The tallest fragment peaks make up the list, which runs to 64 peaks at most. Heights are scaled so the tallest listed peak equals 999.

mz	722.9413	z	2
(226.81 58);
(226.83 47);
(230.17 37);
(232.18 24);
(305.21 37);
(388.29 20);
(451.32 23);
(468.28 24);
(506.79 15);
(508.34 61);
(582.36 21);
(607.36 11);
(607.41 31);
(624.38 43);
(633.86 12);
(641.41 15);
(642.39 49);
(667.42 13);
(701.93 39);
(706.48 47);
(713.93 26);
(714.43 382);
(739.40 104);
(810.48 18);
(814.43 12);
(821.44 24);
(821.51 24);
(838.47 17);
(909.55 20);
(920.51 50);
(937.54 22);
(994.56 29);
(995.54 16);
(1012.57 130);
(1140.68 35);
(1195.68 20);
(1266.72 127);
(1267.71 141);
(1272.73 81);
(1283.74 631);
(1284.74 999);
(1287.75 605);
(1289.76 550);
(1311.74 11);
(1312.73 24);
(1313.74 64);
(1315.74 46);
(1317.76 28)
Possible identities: {"[TMTpro]-YRDVVGK[TMTpro]": "99%"}
Modifications: a TMTpro tag on the N-terminus and a TMTpro tag on K7
Precursor error: -1.0 ppm
Cleavages seen: 6 of 6
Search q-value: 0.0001
Protein match: OmpH protein (ompH, Q6MMX8)
Position in protein: 96-102
Measured neutral mass: 1443.868 Da
Stretches of unproven order: none
Fragment assignments: p-NH3²⁺ 714.43, b3 739.40, y2 508.34, b5-NH3 920.51, y4 706.48, b2 624.38, tag ion 305.21, y3 607.41, b6 994.56, p-H2O²⁺ 713.93, y5 821.51, b1 468.28, y1 451.32, b5 937.54, a5 909.55, a4 810.48, b4 838.47, b2-NH3 607.36

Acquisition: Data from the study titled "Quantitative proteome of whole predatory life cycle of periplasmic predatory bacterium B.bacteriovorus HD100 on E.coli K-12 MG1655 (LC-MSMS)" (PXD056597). The analysed material came from Bdellovibrio bacteriovorus HD100. Cleavage enzyme: trypsin. Measured on Orbitrap Fusion Lumos.